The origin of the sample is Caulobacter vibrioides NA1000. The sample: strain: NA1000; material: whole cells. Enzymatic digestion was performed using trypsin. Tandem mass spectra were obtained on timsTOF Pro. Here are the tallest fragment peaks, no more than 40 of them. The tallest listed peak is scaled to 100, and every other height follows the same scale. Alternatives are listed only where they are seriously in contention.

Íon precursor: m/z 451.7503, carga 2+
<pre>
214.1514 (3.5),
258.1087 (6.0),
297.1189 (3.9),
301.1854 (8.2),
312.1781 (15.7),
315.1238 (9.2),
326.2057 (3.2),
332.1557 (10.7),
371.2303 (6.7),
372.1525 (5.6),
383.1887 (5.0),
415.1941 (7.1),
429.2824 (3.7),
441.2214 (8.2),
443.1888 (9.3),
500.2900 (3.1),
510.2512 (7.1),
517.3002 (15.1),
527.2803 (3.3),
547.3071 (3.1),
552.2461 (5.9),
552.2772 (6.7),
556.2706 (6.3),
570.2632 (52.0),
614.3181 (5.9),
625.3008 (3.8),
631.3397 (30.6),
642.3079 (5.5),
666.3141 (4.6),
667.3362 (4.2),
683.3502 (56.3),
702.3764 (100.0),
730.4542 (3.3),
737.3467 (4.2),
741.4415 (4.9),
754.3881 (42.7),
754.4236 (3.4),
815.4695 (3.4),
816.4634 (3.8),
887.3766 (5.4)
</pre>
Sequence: SLANEQLK
Reliability: near certain
Molecular formula: C38H67N11O14
Calculated mass: 901.4869 Da
Precursor error: -0.9 ppm
Intensity explained: 37%
Bond coverage: 4 of 7
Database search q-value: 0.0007
Source protein: D-alanyl-D-alanine serine-type carboxypeptidase CrbA (crbA, A0A0H3C8K5)
Protein's organism: Caulobacter vibrioides
Residues whose order the peaks leave open: E5-K8
Annotation:
<pre>
214.1514 (3.5) (unknown),
258.1087 (6.0) (unknown),
297.1189 (3.9) (unknown),
301.1854 (8.2) (unknown),
312.1781 (15.7) (unknown),
315.1238 (9.2) (unknown),
326.2057 (3.2) (unknown),
332.1557 (10.7) (unknown),
371.2303 (6.7) (y3-NH3),
372.1525 (5.6) (int. NEQ),
383.1887 (5.0) (unknown),
415.1941 (7.1) (unknown),
429.2824 (3.7) (unknown),
441.2214 (8.2) (unknown),
443.1888 (9.3) (int. ANEQ),
500.2900 (3.1) (unknown),
510.2512 (7.1) (unknown),
517.3002 (15.1) (y4),
527.2803 (3.3) (unknown),
547.3071 (3.1) (unknown),
552.2461 (5.9) (unknown),
552.2772 (6.7) (unknown),
556.2706 (6.3) (unknown),
570.2632 (52.0) (unknown),
614.3181 (5.9) (y5-NH3),
625.3008 (3.8) (b6-H2O),
631.3397 (30.6) (y5),
642.3079 (5.5) (unknown),
666.3141 (4.6) (unknown),
667.3362 (4.2) (unknown),
683.3502 (56.3) (unknown),
702.3764 (100.0) (y6),
730.4542 (3.3) (unknown),
737.3467 (4.2) (unknown),
741.4415 (4.9) (unknown),
754.3881 (42.7) (unknown),
754.4236 (3.4) (unknown),
815.4695 (3.4) (y7),
816.4634 (3.8) (unknown),
887.3766 (5.4) (unknown)
</pre>
Probable second peptide in the scan: FAIEEHR (2+, m/z 451.23): y2 312.1781, y3 441.2214, y4 570.2632, y5 683.3502, y6 754.3881